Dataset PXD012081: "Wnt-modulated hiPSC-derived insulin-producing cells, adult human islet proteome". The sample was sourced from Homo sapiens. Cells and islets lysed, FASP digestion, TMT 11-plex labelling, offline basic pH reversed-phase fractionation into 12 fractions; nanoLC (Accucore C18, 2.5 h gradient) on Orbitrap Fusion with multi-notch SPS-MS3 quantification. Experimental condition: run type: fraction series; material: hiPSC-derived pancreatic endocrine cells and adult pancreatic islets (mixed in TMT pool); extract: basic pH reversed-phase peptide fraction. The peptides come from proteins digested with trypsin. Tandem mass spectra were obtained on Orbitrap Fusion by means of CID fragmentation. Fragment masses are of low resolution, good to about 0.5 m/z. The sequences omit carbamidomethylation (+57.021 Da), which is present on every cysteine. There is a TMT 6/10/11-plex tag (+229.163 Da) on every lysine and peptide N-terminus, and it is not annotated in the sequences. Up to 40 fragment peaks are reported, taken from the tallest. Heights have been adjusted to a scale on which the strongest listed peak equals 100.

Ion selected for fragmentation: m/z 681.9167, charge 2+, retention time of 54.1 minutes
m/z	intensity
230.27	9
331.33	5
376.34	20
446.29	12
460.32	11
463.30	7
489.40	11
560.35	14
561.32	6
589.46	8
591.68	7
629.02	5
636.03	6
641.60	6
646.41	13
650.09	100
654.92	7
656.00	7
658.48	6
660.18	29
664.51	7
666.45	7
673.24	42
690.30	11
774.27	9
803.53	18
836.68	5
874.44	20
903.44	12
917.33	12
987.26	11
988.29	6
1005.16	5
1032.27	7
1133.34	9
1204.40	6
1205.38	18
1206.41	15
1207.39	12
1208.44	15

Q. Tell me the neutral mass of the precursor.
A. Multiplying (m/z − 1.00728) by 2 gives a neutral mass of 1361.819 Da.

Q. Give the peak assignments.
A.
376.34  y1+
489.40  y2+
560.35  y3+
903.44  y6+
331.33  b1+
460.32  b2+
690.30  b4+
803.53  b5+
874.44  b6+

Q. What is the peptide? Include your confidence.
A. TETELALK
Probability correct: 0.99